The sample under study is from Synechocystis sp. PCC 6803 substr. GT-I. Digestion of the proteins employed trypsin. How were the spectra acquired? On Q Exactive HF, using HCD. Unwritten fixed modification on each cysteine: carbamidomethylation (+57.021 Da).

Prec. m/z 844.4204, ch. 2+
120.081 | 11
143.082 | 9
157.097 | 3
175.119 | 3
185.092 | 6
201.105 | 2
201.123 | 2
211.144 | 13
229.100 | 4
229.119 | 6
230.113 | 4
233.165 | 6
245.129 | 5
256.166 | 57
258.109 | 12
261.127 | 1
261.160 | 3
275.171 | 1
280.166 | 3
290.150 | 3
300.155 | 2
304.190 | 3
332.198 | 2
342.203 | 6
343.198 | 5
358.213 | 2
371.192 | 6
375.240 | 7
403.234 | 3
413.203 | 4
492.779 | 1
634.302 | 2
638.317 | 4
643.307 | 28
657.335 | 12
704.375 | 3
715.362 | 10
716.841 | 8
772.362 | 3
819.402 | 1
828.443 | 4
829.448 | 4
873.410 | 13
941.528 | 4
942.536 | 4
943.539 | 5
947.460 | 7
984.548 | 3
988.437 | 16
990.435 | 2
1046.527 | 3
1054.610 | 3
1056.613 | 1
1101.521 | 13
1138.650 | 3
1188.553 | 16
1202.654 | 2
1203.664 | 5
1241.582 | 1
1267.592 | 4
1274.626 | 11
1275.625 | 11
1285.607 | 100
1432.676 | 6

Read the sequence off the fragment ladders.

Neutral precursor mass: 1686.826 Da, from m/z 844.4204 at charge 2+.

y series, read from the C-terminus, beginning at water plus a proton (19.018):
y1 175.119: +156.101 = R
y? 657.335: +482.216 = an unassigned stretch
y? 772.362: +115.027 = D
y? 873.410: +101.048 = T
y? 988.437: +115.027 = D
y? 1101.521: +113.084 = L/I
y? 1188.553: +87.032 = S
y? 1285.607: +97.054 = P
y? 1432.676: +147.069 = F
Step from the final y ion to the whole peptide (MH+): 255.16 = a gap that could be R + V

The b ions, taken from the N-terminus, build up from a proton (1.007):
b2 143.082: +142.075 = a gap consistent with A + A
b3 256.166: +113.084 = L/I
b4 403.234: +147.068 = F

So far the sequence reads <142.075>LFPSLDTD<482.216>R, with masses in place of the unread parts. Mass does not tell L from I, so L stands for either.

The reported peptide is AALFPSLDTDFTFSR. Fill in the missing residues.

AA weighs 142.074, for the gap of 142.075.
FTFS weighs 482.217, for the gap of 482.216.
Total: 1686.825 Da calculated, 1686.826 Da from the precursor.

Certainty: 99%
Fragment annotation: 120.081 is F immonium, 143.082 is b2+, 157.097 is int PS-CO, 175.119 is y1+, 185.092 is int PS, 201.123 is int SL, 229.119 is int LD, 233.165 is int LF-CO, 245.129 is int FP, 256.166 is b3+, 261.160 is int LF, 332.198 is int ALF, 358.213 is int LFP, 375.240 is a4+, 403.234 is b4+, 413.203 is int PSLD, 634.302 is y11-H2O++, 643.307 is y11++, 657.335 is y5+, 716.841 is y12++, 772.362 is y6+, 873.410 is y7+, 988.437 is y8+, 1101.521 is y9+, 1188.553 is y10+, 1267.592 is y11-H2O+, 1285.607 is y11+, 1432.676 is y12+
Apparently also in the isolation window: AADLIM(+15.99)ILLPDEVQK (2+), giving 258.109 is b3+, 275.171 is y2+, 371.192 is b4+, 715.362 is y6+, 828.443 is y7+, 941.528 is y8+, 1054.610 is y9+